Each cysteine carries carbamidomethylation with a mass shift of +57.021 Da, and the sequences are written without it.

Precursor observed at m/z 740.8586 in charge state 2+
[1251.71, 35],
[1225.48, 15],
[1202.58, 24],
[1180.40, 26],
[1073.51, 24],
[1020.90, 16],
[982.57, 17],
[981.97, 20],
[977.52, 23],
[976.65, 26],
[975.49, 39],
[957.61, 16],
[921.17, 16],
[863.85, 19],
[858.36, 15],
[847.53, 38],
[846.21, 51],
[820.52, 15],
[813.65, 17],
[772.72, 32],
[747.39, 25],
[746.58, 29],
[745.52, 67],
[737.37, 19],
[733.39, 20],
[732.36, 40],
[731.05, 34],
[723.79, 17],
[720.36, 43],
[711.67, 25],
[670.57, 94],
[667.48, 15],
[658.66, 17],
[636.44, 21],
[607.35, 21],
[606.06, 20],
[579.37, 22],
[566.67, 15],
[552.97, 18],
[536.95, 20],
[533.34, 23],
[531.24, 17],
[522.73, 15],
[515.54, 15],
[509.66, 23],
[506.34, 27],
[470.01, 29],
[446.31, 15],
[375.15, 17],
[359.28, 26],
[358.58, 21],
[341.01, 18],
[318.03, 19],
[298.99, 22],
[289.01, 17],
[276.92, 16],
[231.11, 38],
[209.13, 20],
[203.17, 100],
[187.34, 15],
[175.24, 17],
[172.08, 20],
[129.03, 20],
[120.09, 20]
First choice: MVAGFETPDSGTIR
Confidence in the match: 99%
PTMs: none | Calculated mass: 1479.7028 Da | Error: -0.1 ppm | Intensity explained: 31% | Backbone bonds with an ion: 8 of 13 | Taxon: Methylorubrum extorquens | Measured neutral mass: 1479.703 Da | Order not fixed by the main ion series: M1-V2, A3-G4, P8-D9, G11-I13
Assignments: 203.17 -> a2+ | 745.52 -> y7+ | 846.21 -> y8+ | 975.49 -> y9+ | 231.11 -> b2+ | 746.58 -> y7+ 13C | 506.34 -> b5+ | 976.65 -> y9+ 13C | 359.28 -> b4+ | 533.34 -> y5+ | 607.35 -> a6+ | 120.09 -> imm F | 175.24 -> y1+ | 446.31 -> y4+

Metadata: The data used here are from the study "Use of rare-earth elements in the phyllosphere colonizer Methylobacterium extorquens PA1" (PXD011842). Species of origin: Methylorubrum extorquens PA1. Sample details: strain: PA1; material: bacterial cells. The peptides come from proteins digested with trypsin. The fragmentation method was HCD, and the measurements were made on Orbitrap Fusion. Fragment tolerance: 0.5 m/z.